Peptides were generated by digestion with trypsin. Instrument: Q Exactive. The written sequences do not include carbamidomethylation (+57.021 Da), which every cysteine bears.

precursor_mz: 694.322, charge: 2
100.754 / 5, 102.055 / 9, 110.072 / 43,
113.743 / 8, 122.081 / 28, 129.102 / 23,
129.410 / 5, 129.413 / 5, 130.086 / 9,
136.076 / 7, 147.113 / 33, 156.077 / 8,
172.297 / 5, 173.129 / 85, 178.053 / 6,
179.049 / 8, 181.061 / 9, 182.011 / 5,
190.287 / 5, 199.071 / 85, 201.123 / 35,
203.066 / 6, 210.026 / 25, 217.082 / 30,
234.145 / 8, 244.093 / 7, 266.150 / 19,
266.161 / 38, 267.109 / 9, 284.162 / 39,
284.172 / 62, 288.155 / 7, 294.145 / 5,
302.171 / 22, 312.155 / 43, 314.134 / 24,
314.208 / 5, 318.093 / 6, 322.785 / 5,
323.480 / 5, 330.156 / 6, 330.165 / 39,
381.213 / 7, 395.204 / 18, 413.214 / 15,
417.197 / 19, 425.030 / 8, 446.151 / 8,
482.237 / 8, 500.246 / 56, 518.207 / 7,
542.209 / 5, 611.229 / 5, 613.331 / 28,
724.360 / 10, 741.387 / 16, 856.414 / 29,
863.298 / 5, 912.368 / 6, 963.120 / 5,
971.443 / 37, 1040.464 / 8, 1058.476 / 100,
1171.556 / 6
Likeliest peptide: (ac)-SSLSDDQISEHK (99%)
Modifications: acetylation on the N-terminus; Elemental formula: C56H90N16O25; Calculated mass: 1386.6263 Da; Matched intensity: 76%; Bonds covered: 10 of 11; Observed mass: 1386.629 Da
Explained peaks: 102.055 [a1]; 110.072 [immonium H]; 129.102 [y1-H2O]; 130.086 [y1-NH3]; 147.113 [y1]; 173.129 [internal SL-CO]; 199.071 [b2-H2O]; 201.123 [internal SL]; 203.066 [internal SD]; 217.082 [b2]; 244.093 [internal DQ]; 266.161 [y2-H2O]; 267.109 [internal EH]; 284.172 [y2]; 288.155 [internal SLS]; 302.171 [a3]; 312.155 [b3-H2O]; 318.093 [internal SDD]; 330.165 [b3]; 395.204 [y3-H2O]; 413.214 [y3]; 417.197 [b4]; 446.151 [internal SDDQ]; 482.237 [y4-H2O]; 500.246 [y4]; 613.331 [y5]; 724.360 [y6-NH3]; 741.387 [y6]; 856.414 [y7]; 971.443 [y8]; 1040.464 [y9-H2O]; 1058.476 [y9]; 1171.556 [y10]